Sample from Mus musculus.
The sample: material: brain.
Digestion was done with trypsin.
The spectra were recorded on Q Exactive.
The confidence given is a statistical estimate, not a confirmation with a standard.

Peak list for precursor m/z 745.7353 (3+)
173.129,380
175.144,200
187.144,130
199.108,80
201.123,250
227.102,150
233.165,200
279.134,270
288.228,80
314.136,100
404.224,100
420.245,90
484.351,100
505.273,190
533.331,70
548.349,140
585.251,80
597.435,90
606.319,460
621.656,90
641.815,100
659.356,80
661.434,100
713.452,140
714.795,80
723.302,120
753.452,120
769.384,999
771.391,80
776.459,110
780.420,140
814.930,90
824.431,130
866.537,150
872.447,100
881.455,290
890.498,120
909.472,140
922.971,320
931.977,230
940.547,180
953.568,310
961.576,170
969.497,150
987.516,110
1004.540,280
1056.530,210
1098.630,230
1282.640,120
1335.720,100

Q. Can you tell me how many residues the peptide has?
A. Residues: 21.

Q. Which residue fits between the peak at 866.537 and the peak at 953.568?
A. That is a gap of 87.031, so it matches serine (S) (residue mass 87.032).

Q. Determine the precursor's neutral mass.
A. Neutral mass: 2234.184 Da; formula: (m/z − 1.00728) × 3.

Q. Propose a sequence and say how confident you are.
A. SLLDKPVLSPESSIYTTASAR (firm)

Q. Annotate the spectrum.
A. 769.384 y7; 606.319 y6; 173.129 a2; 953.568 b9; 201.123 b2; 1056.530 y10; 505.273 y5; 227.102 internal-PE; 866.537 b8; 969.497 y9; 753.452 b7; 1282.640 y12; 314.136 internal-SPE; 404.224 y4; 641.815 y12^2+; 1335.720 b13-H2O; 199.108 internal-PE-CO

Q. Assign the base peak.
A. For m/z 769.384, the assignment is y7: the last 7 residues (YTTASAR), charge 1+.

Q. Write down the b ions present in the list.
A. b2, b7, b8 and b9.